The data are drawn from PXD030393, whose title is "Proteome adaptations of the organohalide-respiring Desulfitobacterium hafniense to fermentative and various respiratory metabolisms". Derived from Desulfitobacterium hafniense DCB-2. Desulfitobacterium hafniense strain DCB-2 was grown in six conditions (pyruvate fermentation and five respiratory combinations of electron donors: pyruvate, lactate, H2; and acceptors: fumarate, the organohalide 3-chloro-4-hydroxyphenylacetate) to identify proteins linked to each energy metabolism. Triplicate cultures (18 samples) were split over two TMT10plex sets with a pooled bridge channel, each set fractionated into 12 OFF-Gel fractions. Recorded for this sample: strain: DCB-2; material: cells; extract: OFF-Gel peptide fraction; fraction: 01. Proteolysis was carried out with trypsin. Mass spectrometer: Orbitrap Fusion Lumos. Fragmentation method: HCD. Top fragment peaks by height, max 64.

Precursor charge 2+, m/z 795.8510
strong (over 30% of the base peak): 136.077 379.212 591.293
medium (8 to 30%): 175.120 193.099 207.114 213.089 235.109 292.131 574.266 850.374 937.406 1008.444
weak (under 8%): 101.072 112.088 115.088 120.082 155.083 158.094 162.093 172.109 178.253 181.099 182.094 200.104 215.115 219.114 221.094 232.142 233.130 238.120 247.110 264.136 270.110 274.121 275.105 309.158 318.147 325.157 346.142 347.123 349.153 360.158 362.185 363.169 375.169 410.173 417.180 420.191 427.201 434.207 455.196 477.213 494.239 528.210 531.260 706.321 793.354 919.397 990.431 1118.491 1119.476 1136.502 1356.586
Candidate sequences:
1. YAGYQASGSDPDFGR (prob. 0.99)
Elemental formula: C69H95N19O25
Monoisotopic mass: 1589.6746 Da
Mass error: +8.0 ppm
Explained intensity: 91%
Bonds covered: 13 of 14
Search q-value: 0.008
Precursor neutral mass: 1589.687 Da
Stretches of unproven order: Y1-A2
Marked peaks: y1 (175.120), y2 (232.142), y3 (379.212), y4 (494.239), y5 (591.293), y6 (706.321), y7 (793.354), y8 (850.374), y9 (937.406), y10 (1008.444), y11 (1136.502), y13 (1356.586), b2 (235.109), b3 (292.131), b4 (455.196), y1-NH3 (158.094), y2-NH3 (215.115), y3-NH3 (362.185), y4-NH3 (477.213), y5-NH3 (574.266), y8-NH3^2 (417.180), y9-H2O (919.397), y10-H2O (990.431), y11-H2O (1118.491), y11-NH3 (1119.476), b3-H2O (274.121), a2 (207.114), a3 (264.136), a4 (427.201), int. QA-CO (172.109), int. GY-CO (193.099), int. QA (200.104), int. DP (213.089), int. GY (221.094), int. SGSD (347.123), int. GYQ (349.153), int. PDF (360.158), int. YQA (363.169), int. AGYQ (420.191), Imm-Q (101.072), Imm-R-NH3 (112.088), Imm-F (120.082), Imm-Y (136.077)